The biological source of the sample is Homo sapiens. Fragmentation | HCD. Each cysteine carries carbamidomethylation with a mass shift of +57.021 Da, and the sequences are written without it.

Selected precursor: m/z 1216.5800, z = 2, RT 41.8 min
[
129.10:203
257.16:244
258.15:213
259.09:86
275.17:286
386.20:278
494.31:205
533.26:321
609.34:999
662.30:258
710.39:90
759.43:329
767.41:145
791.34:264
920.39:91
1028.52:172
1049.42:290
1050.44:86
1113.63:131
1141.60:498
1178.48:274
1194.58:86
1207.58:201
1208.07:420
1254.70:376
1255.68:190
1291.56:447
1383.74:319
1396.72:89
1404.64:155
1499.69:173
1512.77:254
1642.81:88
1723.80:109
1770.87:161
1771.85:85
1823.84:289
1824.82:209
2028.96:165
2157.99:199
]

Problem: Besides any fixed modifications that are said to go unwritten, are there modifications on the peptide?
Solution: Yes, namely acetylation on the N-terminus.

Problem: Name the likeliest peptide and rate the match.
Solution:
#1 [Acetyl]-PKIIDTGGGFILEEEEEEEQK 90%

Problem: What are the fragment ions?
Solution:
  129.10 y1-H2O
  257.16 y2-H2O
  258.15 y2-NH3
  259.09 int EE
  275.17 y2
  386.20 y3-H2O
  533.26 y4
  662.30 y5
  791.34 y6
  920.39 y7
  1049.42 y8
  1178.48 y9
  1207.58 prec-H2O 2+
  1208.07 prec-NH3 2+
  1254.70 b12
  1291.56 y10
  1383.74 b13
  1404.64 y11
  1512.77 b14
  1770.87 b16
  1823.84 y16
  2028.96 b18
  2157.99 b19

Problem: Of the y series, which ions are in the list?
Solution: y2, y4, y5, y6, y7, y8, y9, y10, y11 and y16.

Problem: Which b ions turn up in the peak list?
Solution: b12, b13, b14, b16, b18 and b19.

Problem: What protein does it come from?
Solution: DNA repair protein complementing XP-A cells (XPA, P23025), residues 66 to 86.